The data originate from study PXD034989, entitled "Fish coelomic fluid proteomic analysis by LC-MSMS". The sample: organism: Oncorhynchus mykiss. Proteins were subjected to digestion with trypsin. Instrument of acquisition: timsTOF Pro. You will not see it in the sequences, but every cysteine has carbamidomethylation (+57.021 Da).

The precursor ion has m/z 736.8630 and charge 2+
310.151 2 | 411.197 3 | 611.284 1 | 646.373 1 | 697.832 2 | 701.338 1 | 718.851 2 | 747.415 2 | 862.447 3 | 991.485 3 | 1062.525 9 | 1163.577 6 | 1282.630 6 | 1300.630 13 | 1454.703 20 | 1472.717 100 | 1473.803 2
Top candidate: ATHTAEDTVQMIR (confidence 99%)
Modified residues: none; Monoisotopic mass: 1471.7089 Da; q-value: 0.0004; From protein: Apolipoprotein A-IV (LOC110510198, A0A8C7M2P1); Stretches of unproven order: V9-R13
Fragment matches:
310.151: b3
411.197: b4
611.284: b6
646.373: y5
701.338: y12 2+
747.415: y6
862.447: y7
991.485: y8
1062.525: y9
1163.577: y10
1282.630: y11-H2O
1300.630: y11
1472.717: precursor